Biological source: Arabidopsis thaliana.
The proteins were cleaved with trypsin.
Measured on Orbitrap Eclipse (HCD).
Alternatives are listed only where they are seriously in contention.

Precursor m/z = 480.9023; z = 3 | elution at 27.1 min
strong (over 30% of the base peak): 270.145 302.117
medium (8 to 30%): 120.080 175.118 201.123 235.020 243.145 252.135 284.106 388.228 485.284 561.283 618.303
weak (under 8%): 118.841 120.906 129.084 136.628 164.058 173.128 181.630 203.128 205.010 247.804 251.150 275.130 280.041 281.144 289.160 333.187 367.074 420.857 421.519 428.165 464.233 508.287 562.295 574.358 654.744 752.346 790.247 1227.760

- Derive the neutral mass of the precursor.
  First m/z − 1.00728, then × 3: 1439.685 Da.

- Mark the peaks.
  175.118	y1
333.187	y3
464.233	y4
561.283	y5
281.144	y5++
618.303	y6
251.150	b2
508.287	b5

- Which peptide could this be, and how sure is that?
  #1 IHSGLEDAGPMASR (0.99)

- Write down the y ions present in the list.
  y1, y3, y4, y5 and y6.

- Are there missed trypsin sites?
  None were missed.